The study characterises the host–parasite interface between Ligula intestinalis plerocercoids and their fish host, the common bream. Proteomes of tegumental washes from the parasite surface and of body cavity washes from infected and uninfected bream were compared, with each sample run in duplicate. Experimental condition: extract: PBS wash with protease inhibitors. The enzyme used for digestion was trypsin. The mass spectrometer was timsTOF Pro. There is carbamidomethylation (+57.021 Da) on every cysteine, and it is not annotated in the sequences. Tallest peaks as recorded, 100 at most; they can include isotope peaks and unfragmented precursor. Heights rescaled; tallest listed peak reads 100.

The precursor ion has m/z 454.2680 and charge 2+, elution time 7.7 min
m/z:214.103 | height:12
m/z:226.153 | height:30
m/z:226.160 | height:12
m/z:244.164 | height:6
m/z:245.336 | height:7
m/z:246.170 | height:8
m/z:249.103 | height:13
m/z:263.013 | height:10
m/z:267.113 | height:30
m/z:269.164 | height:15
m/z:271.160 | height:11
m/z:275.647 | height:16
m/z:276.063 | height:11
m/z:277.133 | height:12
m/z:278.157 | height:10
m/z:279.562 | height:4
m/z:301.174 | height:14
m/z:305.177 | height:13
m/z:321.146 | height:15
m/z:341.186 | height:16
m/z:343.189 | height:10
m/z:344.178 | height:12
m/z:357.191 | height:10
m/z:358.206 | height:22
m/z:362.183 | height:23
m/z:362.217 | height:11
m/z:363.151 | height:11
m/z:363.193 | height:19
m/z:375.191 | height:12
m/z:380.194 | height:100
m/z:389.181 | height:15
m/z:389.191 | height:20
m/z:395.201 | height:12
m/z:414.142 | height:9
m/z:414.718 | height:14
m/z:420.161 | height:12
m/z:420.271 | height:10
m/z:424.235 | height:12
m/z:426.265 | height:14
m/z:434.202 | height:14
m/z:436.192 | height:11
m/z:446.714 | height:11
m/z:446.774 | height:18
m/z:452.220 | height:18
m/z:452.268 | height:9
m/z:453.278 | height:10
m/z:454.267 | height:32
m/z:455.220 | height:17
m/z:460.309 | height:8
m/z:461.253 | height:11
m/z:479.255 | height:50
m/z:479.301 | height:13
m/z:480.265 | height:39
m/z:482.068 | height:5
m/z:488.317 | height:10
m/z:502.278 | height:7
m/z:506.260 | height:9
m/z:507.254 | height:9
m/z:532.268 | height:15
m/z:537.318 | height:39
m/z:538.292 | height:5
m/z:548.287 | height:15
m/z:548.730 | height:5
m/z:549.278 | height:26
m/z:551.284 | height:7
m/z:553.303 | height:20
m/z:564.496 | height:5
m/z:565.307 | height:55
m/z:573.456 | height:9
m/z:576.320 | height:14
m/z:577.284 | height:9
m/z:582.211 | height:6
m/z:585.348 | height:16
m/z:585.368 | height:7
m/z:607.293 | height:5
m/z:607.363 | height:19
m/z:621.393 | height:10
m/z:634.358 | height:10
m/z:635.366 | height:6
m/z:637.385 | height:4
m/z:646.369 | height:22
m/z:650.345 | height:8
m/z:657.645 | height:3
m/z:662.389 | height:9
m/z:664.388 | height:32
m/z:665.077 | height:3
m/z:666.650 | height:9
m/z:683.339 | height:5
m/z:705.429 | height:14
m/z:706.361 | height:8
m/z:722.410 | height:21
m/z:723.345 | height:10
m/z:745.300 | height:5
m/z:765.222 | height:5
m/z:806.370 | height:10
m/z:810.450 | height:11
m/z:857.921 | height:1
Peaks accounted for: 244.164 -> y2+ +PK, 267.113 -> b2+ +HE, 380.194 -> b3+ +L, 479.255 -> b4+ +V, 607.363 -> b5+ +K, 664.388 -> b6+ +G, 249.103 -> b2-H2O+, 362.183 -> b3-H2O+, 461.253 -> b4-H2O+, 646.369 -> b6-H2O+
Candidate peptides:
#1 HELVKGPK	85%
Molecular formula: C41H70N12O11; Calculated mass: 906.5287 Da; Bond coverage: 5 of 7; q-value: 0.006; Neutral mass: 906.521 Da; Residues whose order the peaks leave open: H1-E2, P7-K8